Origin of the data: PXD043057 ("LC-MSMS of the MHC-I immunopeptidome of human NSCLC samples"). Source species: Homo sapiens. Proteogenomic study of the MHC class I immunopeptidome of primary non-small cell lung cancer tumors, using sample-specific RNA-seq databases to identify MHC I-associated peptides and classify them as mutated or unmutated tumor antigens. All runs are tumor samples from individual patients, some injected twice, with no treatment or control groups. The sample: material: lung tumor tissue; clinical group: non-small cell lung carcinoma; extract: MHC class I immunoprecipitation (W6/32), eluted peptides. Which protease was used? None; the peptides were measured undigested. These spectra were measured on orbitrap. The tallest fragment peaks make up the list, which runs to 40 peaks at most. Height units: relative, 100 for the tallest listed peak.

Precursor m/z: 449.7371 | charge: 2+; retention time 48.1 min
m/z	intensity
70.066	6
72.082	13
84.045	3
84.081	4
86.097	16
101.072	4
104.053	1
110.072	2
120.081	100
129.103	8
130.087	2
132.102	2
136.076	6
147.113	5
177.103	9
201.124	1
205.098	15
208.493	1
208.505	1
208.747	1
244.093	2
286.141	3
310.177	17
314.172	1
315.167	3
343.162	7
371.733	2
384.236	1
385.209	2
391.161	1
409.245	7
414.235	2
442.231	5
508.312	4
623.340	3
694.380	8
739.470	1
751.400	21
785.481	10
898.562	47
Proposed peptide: FGADVVYK
Certainty: secure, 99%
Also possible: none in contention
Elemental formula: C43H63N9O12
Bonds covered: 7 of 7
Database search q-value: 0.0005
From protein: Bactericidal permeability-increasing protein (BPI, P17213)
Residues: 480-487
Residues the ladder does not order: none
Interpreted peaks: 72.08 (V immonium); 84.08 (K-NH3 immonium); 120.08 (F immonium); 129.10 (y1-H2O+); 130.09 (y1-NH3+); 136.08 (Y immonium); 147.11 (y1+); 177.10 (a2+); 205.10 (b2+); 244.09 (GAD internal); 286.14 (ADV internal); 310.18 (y2+); 314.17 (DVV internal); 343.16 (GADV internal); 385.21 (ADVV internal); 391.16 (b4+); 409.25 (y3+); 508.31 (y4+); 623.34 (y5+); 694.38 (y6+); 751.40 (y7+)